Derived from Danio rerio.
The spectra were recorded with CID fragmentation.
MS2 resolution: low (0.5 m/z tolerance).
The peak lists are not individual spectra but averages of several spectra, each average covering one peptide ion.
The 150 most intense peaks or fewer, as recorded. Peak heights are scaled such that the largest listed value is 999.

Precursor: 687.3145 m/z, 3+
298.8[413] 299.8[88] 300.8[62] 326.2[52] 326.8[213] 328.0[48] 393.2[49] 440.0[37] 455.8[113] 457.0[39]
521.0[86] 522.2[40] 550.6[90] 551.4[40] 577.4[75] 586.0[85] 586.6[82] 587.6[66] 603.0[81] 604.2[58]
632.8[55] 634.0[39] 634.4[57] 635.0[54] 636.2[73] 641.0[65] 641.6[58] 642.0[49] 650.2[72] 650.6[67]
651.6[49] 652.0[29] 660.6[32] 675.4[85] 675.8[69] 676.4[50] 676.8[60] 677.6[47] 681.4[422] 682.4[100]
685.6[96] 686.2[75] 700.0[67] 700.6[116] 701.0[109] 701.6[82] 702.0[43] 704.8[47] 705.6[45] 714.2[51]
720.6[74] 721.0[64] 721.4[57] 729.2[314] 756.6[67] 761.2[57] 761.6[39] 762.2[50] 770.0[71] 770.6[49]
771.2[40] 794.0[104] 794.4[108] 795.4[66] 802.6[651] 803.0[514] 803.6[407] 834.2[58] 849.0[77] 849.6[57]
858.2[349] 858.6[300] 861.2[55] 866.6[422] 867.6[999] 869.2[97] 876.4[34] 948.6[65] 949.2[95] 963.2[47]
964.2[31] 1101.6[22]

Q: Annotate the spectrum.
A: y4 = 521.0 | y8 = 963.2 | y9^2+ +H = 550.6 | y10^2+ +A = 586.0 | y12^2+ +TQ = 700.6 | y13^2+ +G = 729.2 | y14^2+ +F = 802.6 | y15^2+ +E = 867.6 | y16^2+ +Y = 949.2 | b2 +YY = 326.8 | b3 +E = 455.8 | b4 +F = 603.0 | a2 = 298.8 | y7-18 or y15-18^2+ = 858.2 | b15-17^2+ or b15-18^2+ = 869.2 | p-18^3+ = 681.4 | y8 isotope = 964.2

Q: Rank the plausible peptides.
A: YYEFGTQAHSNQIQSMR
Assignment confidence: very strong, 99%

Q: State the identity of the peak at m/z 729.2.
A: The signal at m/z 729.2 corresponds to y13^2+, namely the last 13 residues (GTQAHSNQIQSMR), charge 2+.

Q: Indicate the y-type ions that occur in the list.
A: y4, y8, y9, y10, y12, y13, y14, y15 and y16.